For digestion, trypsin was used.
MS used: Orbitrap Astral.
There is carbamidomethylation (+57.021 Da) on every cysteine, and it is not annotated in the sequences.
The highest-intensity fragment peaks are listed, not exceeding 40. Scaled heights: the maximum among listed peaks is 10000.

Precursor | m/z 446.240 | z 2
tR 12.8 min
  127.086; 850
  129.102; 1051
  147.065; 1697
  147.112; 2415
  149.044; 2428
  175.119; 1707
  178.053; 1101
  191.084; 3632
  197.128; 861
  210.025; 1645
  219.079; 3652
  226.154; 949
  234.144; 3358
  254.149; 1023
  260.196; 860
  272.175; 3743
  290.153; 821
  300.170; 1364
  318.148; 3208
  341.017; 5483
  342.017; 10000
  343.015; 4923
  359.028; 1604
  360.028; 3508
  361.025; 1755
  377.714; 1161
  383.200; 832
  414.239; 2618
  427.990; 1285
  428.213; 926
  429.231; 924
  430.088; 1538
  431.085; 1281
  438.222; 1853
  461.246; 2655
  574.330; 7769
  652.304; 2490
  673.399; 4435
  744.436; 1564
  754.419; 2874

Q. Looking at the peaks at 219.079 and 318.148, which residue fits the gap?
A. The match is valine (V): gap 99.069, residue mass 99.068.

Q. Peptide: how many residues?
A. Its length is 8 residues.

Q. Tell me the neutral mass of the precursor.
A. The m/z less the proton mass (1.00728), all multiplied by 2, is 890.465 Da.

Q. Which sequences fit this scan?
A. M(+15.99)AVLNTAR
Posterior probability: 99%
Also possible: none in contention

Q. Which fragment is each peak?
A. y1 = 175.12 | a2 = 191.08 | b2 = 219.08 | b3-CH4SO = 254.15 | a3 = 290.15 | b3 = 318.15 | prec-CH4SO^2 = 414.24 | y4 = 461.25 | y5 = 574.33 | y6 = 673.40 | y7 = 744.44

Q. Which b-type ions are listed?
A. b2 and b3.

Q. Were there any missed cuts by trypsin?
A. Zero.